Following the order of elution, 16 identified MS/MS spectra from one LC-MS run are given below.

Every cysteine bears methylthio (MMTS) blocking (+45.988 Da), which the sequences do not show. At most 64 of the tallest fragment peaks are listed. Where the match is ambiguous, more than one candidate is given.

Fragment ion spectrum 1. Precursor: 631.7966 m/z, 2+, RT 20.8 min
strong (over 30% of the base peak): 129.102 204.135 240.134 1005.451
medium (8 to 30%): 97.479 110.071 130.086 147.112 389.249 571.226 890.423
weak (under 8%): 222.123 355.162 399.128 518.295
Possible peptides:
1) EKDTDQNLDGK (confidence 90%)
Molecular formula: C50H83N15O23
Species: Saccharomyces cerevisiae
Fragment matches: 129.102 (y(1)-18) | 204.135 (y(2)) | 1005.451 (y(9)) | 240.134 (b(2)-18) | 147.112 (y(1)) | 890.423 (y(8)) | 130.086 (y(1)-17) | 571.226 (b(5)-18) | 355.162 (b(3)-18)

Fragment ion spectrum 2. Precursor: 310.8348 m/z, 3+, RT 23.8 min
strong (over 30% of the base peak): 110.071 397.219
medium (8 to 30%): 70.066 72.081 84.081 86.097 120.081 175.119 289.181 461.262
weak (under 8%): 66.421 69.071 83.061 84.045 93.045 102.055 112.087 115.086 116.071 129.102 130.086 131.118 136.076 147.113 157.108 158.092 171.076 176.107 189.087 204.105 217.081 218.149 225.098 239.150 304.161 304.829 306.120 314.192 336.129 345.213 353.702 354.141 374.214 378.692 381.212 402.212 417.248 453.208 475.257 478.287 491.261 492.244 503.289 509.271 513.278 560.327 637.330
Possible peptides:
1) HSEVFRR (confidence 99%)
Molecular formula: C40H63N15O11
Species: Saccharomyces cerevisiae
Fragment matches: 110.071 (imm(H)) | 397.219 (y(6)^2) | 72.081 (imm(V)) | 175.119 (y(1)) | 120.081 (imm(F)) | 461.262 (y(3)-17) | 289.181 (y(4)^2) | 217.081 (SE internal) | 112.087 (imm(R-17)) | 560.327 (y(4)-17) | 189.087 (SE-28 internal) | 84.045 (imm(E-18)) | 353.702 (y(5)^2) | 354.141 (b(3)) | 225.098 (b(2)) | 102.055 (imm(E)) | 453.208 (b(4)) | 314.192 (y(2)-17) | 478.287 (y(3)) | 336.129 (b(3)-18) | 378.692 (b(6)^2) | 304.829 (precursor-18^3) | 157.108 (y(1)-18) | 158.092 (y(1)-17)

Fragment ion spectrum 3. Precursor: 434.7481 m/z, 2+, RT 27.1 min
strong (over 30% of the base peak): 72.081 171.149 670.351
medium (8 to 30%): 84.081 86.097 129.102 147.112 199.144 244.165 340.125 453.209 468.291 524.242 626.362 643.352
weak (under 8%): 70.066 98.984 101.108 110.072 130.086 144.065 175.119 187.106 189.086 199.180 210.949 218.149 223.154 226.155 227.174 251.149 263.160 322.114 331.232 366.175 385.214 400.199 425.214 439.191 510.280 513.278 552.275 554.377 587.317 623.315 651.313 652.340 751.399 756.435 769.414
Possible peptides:
1) VVSDHIAK (confidence 99%)
Molecular formula: C38H65N11O12
Species: Saccharomyces cerevisiae
Fragment matches: 72.081 (imm(V)) | 171.149 (a(2)) | 670.351 (y(6)) | 86.097 (imm(L/I)) | 340.125 (SDH internal) | 453.209 (SDHI internal) | 129.102 (y(1)-18) | 199.144 (b(2)) | 147.112 (y(1)) | 84.081 (imm(K-17)) | 468.291 (y(4)) | 769.414 (y(7)) | 130.086 (y(1)-17) | 251.149 (HI internal) | 110.072 (imm(H)) | 218.149 (y(2)) | 385.214 (y(7)^2) | 322.114 (SDH-18 internal) | 439.191 (VSDH internal) | 652.340 (y(6)-18) | 101.108 (imm(K)) | 331.232 (y(3)) | 751.399 (y(7)-18) | 366.175 (DHI internal) | 187.106 (VS internal) | 223.154 (HI-28 internal)

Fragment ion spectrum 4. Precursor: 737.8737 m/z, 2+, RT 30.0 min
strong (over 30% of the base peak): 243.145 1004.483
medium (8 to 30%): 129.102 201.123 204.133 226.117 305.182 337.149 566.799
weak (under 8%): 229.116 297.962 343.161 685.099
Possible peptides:
1) VENKPEASESVTGK (confidence 90%)
Molecular formula: C61H103N17O25
Species: Saccharomyces cerevisiae
Fragment matches: 1004.483 (y(10)) | 243.145 (NK internal) | 129.102 (y(1)-18) | 201.123 (a(2)) | 204.133 (y(2)) | 305.182 (y(3)) | 566.799 (y(11)^2) | 229.116 (b(2)) | 343.161 (b(3))

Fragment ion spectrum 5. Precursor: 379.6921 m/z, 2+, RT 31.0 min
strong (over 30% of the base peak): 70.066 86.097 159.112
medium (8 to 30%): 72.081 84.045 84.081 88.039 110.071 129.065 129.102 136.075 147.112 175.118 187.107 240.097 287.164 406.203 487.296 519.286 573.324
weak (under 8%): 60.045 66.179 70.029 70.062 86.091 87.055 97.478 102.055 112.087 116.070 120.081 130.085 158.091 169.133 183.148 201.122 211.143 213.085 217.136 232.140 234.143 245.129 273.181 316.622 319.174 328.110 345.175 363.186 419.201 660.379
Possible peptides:
1) (-17.03)-QQLSSGR (confidence 99%)
Molecular formula: C30H51N11O12
Species: Saccharomyces cerevisiae
Fragment matches: 86.097 (imm(L/I)) | 406.203 (y(4)) | 84.045 (a(1)) | 175.118 (y(1)) | 519.286 (y(5)) | 240.097 (b(2)) | 232.140 (y(2)) | 345.175 (LSSG internal) | 319.174 (y(3)) | 60.045 (imm(S)) | 112.087 (imm(R-17)) | 158.091 (y(1)-17)

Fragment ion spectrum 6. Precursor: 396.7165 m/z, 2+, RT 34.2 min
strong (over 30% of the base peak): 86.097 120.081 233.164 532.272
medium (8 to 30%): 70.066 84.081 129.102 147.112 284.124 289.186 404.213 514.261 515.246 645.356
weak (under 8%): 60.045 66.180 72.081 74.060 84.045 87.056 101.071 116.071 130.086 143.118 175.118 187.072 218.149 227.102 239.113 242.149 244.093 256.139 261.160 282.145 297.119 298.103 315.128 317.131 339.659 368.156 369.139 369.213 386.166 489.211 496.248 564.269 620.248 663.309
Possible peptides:
1) FIQDAAK (confidence 99%)
Molecular formula: C36H57N9O11
Species: Saccharomyces cerevisiae
Fragment matches: 120.081 (imm(F)) | 86.097 (imm(L/I)) | 233.164 (a(2)) | 532.272 (y(5)) | 515.246 (y(5)-17) | 84.081 (imm(K-17)) | 129.102 (y(1)-18) | 645.356 (y(6)) | 147.112 (y(1)) | 289.186 (y(3)) | 514.261 (y(5)-18) | 404.213 (y(4)) | 386.166 (QDAA internal) | 218.149 (y(2)) | 315.128 (QDA internal) | 244.093 (QD internal) | 101.071 (imm(Q)) | 261.160 (b(2)) | 130.086 (y(1)-17) | 84.045 (imm(Q-17)) | 187.072 (DA internal) | 242.149 (IQ internal)

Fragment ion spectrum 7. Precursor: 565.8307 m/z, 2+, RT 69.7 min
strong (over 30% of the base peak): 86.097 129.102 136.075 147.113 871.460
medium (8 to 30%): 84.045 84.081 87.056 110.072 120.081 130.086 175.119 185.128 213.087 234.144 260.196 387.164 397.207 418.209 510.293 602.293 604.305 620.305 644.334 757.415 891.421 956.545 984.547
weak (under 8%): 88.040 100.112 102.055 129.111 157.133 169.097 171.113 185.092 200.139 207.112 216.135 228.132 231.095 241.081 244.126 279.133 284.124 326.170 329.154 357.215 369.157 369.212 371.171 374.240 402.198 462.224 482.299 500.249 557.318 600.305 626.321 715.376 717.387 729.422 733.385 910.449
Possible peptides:
1) RGDLTTLNLK (confidence 98%)
Molecular formula: C48H87N15O16
Species: Saccharomyces cerevisiae
Fragment matches: 86.097 (imm(L/I)) | 129.102 (y(1)-18) | 871.460 (b(8)) | 147.113 (y(1)) | 84.081 (imm(K-17)) | 757.415 (b(7)) | 644.334 (b(6)) | 130.086 (y(1)-17) | 260.196 (y(2)) | 87.056 (imm(N)) | 956.545 (y(9)-18) | 984.547 (b(9)) | 374.240 (y(3)) | 329.154 (b(3)) | 626.321 (b(6)-18) | 729.422 (a(7)) | 228.132 (LN internal) | 357.215 (y(3)-17) | 129.111 (a(1)) | 557.318 (precursor-17^2) | 88.040 (imm(D)) | 200.139 (LN-28 internal)

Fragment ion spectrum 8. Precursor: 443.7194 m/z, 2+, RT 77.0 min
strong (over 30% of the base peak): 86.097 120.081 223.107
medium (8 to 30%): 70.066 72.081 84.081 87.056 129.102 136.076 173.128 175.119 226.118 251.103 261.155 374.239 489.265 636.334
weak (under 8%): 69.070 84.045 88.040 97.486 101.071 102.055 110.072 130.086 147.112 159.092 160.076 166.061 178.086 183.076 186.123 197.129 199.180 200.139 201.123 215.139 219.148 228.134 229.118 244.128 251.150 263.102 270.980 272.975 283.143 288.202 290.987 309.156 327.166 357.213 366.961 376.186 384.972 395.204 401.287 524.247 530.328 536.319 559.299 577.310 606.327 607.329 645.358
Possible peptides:
1) SYFDLNK (confidence 99%)
Molecular formula: C41H59N9O13
Species: Saccharomyces cerevisiae
Fragment matches: 223.107 (a(2)) | 86.097 (imm(L/I)) | 120.081 (imm(F)) | 136.076 (imm(Y)) | 636.334 (y(5)) | 129.102 (y(1)-18) | 261.155 (y(2)) | 84.081 (imm(K-17)) | 489.265 (y(4)) | 374.239 (y(3)) | 87.056 (imm(N)) | 251.103 (b(2)) | 263.102 (FD internal) | 147.112 (y(1)) | 201.123 (DL-28 internal) | 244.128 (y(2)-17) | 376.186 (FDL internal) | 130.086 (y(1)-17) | 229.118 (DL internal) | 228.134 (LN internal) | 357.213 (y(3)-17) | 200.139 (LN-28 internal) | 88.040 (imm(D))

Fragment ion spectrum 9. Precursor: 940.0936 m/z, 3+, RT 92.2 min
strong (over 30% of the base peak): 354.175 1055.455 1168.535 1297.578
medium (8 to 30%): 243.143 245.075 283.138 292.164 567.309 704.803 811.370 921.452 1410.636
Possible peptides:
1) APGQPGHYIDQDELEIDEDEYKEK (confidence 90%)
Molecular formula: C122H180N30O47
Fragment matches: 1055.455 (y(8)) | 1297.578 (y(10)) | 1168.535 (y(9)) | 354.175 (b(4)) | 283.138 (PGQ internal) | 1410.636 (y(11)) | 811.370 (y(6)) | 921.452 (b(9)) | 567.309 (y(4)) | 292.164 (YK internal) | 704.803 (b(13)^2) | 245.075 (DE internal)

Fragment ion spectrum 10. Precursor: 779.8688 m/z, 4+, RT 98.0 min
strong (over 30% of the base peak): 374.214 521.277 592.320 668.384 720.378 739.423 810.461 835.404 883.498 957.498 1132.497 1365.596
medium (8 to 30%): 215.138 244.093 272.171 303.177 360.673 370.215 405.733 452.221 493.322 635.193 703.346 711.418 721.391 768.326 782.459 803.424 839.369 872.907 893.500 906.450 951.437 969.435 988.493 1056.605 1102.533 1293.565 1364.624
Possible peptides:
1) RPPGIFAAM(+15.99)NDSVATAHADSNAADQAFAQR (confidence 90%)
Molecular formula: C131H202N42O45S
Species: Saccharomyces cerevisiae
Fragment matches: 592.320 (y(5)) | 810.461 (b(8)) | 835.404 (y(7)) | 521.277 (y(4)) | 720.378 (y(6)) | 739.423 (b(7)) | 374.214 (y(3)) | 668.384 (b(6)) | 957.498 (b(9)) | 1364.624 (y(13)) | 703.346 (y(6)-17) | 244.093 (DQ internal) | 405.733 (b(8)^2) | 872.907 (y(17)^2) | 370.215 (b(7)^2) | 893.500 (b(9)-64) | 1293.565 (y(12)) | 906.450 (y(8)) | 303.177 (y(2))

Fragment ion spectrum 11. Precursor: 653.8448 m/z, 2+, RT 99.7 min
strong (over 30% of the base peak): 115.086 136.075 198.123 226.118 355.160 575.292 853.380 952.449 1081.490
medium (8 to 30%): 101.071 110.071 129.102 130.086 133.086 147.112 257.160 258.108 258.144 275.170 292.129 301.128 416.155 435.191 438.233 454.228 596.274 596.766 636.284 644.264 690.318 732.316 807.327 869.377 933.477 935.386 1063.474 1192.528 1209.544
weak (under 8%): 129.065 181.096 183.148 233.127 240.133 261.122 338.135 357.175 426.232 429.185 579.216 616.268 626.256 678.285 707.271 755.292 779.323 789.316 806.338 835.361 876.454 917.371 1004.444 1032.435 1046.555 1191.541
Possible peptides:
1) YPLGPDNVIYR (confidence 90%)
Molecular formula: C61H91N15O17
Species: Saccharomyces cerevisiae
Fragment matches: 136.075 (imm(Y)) | 933.477 (y(8)) | 1046.555 (y(9)) | 876.454 (y(7)) | 261.122 (b(2)) | 233.127 (a(2))

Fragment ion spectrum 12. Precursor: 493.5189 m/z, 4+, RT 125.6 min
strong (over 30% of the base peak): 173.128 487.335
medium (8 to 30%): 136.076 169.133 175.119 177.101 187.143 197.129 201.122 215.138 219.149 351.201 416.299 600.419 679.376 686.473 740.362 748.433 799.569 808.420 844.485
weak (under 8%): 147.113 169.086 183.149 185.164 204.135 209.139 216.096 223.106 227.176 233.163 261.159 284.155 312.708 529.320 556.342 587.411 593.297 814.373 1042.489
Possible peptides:
1) SIGFEHTIELDELAIKR (confidence 90%)
Molecular formula: C88H143N23O28
Species: Saccharomyces cerevisiae
Fragment matches: 173.128 (a(2)) | 487.335 (y(4)) | 600.419 (y(5)) | 197.129 (TI-18 internal) | 844.485 (y(7)) | 201.122 (b(2)) | 187.143 (TI-28 internal) | 416.299 (y(3)) | 215.138 (TI internal) | 175.119 (y(1))

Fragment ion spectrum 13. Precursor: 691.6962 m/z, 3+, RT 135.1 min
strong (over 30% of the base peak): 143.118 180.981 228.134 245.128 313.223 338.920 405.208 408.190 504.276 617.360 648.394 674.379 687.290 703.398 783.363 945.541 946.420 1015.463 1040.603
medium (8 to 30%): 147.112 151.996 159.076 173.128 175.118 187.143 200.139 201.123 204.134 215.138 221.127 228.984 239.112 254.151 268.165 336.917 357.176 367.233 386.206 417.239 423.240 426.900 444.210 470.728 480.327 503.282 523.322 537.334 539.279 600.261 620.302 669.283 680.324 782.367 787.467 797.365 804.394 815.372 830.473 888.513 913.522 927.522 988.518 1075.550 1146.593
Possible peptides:
1) HTVMMSLGTGIGTGLLVGNSK (confidence 99%)
Molecular formula: C88H153N25O28S2
Species: Saccharomyces cerevisiae
Fragment matches: 1040.603 (y(11)-18) | 228.134 (GIG internal) | 945.541 (y(10)) | 405.208 (y(4)) | 504.276 (y(5)) | 617.360 (y(6)) | 1015.463 (b(10)) | 687.290 (b(6)) | 669.283 (b(6)-18) | 782.367 (b(7)-18) | 787.467 (y(8)) | 927.522 (y(10)-18) | 600.261 (b(5)) | 239.112 (b(2)) | 888.513 (y(9)) | 147.112 (y(1))

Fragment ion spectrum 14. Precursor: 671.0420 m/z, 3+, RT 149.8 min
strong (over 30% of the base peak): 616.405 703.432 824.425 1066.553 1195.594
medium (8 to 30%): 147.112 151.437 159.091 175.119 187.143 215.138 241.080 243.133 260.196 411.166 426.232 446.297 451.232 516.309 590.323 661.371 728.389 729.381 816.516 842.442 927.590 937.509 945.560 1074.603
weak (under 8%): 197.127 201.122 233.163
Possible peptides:
1) ALEHPLYLEEISGLSVIK (confidence 99%)
Molecular formula: C93H151N21O28
Species: Saccharomyces cerevisiae
Fragment matches: 703.432 (y(7)) | 616.405 (y(6)) | 1195.594 (b(10)) | 824.425 (b(7)) | 1066.553 (b(9)) | 937.509 (b(8)) | 816.516 (y(8)) | 215.138 (y(4)-17^2) | 945.560 (y(9)) | 147.112 (y(1)) | 260.196 (y(2)) | 446.297 (y(4)) | 451.232 (b(4)) | 661.371 (b(6)) | 243.133 (LE internal) | 1074.603 (y(10)) | 201.122 (IS internal)

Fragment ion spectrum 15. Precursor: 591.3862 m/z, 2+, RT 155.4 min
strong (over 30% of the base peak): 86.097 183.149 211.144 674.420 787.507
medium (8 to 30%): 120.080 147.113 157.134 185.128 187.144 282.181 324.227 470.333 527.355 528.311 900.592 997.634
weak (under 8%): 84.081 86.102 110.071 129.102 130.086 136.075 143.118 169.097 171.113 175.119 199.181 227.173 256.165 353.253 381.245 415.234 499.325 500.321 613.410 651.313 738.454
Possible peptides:
1) IAPILFGPLIK (confidence 99%)
Molecular formula: C60H100N12O12
Species: Saccharomyces cerevisiae
Fragment matches: 86.097 (imm(L/I)) | 787.507 (y(7)) | 183.149 (PI-28 internal) | 211.144 (PI internal) | 674.420 (y(6)) | 157.134 (a(2)) | 900.592 (y(8)) | 527.355 (y(5)) | 120.080 (imm(F)) | 324.227 (PIL internal) | 185.128 (b(2)) | 147.113 (y(1)) | 997.634 (y(9)) | 282.181 (b(3)) | 470.333 (y(4)) | 499.325 (y(9)^2) | 84.081 (imm(K-17)) | 129.102 (y(1)-18) | 415.234 (LFGP internal) | 130.086 (y(1)-17) | 169.097 (AP internal) | 227.173 (IL internal) | 199.181 (IL-28 internal)

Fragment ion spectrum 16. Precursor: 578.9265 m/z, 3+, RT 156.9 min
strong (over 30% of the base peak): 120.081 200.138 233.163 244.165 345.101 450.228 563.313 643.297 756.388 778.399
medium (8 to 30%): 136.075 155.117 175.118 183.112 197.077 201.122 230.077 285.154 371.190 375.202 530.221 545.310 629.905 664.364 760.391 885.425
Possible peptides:
1) NINDDMFELLCHPK (confidence 90%)
Molecular formula: C74H115N19O23S3
Species: Saccharomyces cerevisiae
Fragment matches: 120.081 (imm(F)) | 200.138 (a(2)) | 756.388 (y(6)) | 643.297 (y(5)) | 345.101 (NDD internal) | 244.165 (y(2)) | 530.221 (y(4)) | 885.425 (y(7)) | 230.077 (ND internal)
Further peaks fit a co-eluting peptide: IFNVAVEALNTISSTR/3 at m/z 578.98, with 175.118 (y(1)) | 375.202 (b(3)) | 450.228 (y(4)) | 545.310 (b(5)) | 563.313 (y(5)) | 664.364 (y(6)) | 778.399 (y(7))

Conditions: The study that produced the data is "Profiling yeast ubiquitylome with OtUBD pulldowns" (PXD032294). Organism of origin: Saccharomyces cerevisiae. Recorded for this sample: material: whole cell lysate, affinity pulldown eluate; medium: YPD; time: mid-exponential phase. The digestion used trypsin. Mass spectrometer used: Q Exactive.